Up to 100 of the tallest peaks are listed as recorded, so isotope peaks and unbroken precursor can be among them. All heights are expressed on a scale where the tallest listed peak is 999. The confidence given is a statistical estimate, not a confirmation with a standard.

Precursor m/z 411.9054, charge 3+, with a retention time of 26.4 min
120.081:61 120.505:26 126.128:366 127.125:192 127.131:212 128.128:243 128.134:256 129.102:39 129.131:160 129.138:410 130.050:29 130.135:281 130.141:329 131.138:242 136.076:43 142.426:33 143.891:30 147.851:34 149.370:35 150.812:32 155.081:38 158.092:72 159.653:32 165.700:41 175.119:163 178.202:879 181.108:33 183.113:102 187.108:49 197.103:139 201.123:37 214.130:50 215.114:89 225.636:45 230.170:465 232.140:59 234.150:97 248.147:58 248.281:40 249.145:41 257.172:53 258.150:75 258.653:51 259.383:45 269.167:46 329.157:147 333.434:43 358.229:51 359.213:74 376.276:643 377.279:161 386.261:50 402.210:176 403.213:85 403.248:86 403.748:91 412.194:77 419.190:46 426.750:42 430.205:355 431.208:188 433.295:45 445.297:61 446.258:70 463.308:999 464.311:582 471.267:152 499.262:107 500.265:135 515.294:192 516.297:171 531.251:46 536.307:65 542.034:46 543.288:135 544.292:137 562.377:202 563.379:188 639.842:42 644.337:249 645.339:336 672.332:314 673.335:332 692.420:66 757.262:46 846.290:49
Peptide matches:
  GRDTIEVSK[TMT6plex] | 0.99
Modifications: a TMT 6/10/11-plex tag on K9 | Calculated monoisotopic mass: 1232.6928 Da | Error: +1.3 ppm | Share of listed intensity explained: 61% | Protein's organism: Mus musculus | Precursor neutral mass: 1232.694 Da
Assigned peaks: 376.28 (y1), 463.31 (y2), 562.38 (y3), 214.13 (b2), 329.16 (b3), 430.21 (b4), 543.29 (b5), 672.33 (b6), 445.30 (y2-H2O), 197.10 (b2-NH3), 402.21 (a4), 515.29 (a5), 644.34 (a6), 230.17 (whole tag), 126.13 (reporter), 127.13 (reporter), 127.13 (reporter), 128.13 (reporter), 128.13 (reporter), 129.13 (reporter), 129.14 (reporter), 130.14 (reporter), 130.14 (reporter), 131.14 (reporter), 377.28 (y1 isotope), 403.21 (a4 isotope), 431.21 (b4 isotope), 464.31 (y2 isotope)

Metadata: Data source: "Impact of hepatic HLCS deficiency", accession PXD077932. The sample was obtained from Mus musculus. Sample conditions: run type: fraction series; material: liver; genotype: Hlcs floxed; time: 24 h fasted; tmt mix: eGFP-injected control and iCre-injected Hlcs liver knockout; fraction: 6. Proteolysis: trypsin. Setup: Orbitrap Fusion Lumos, HCD.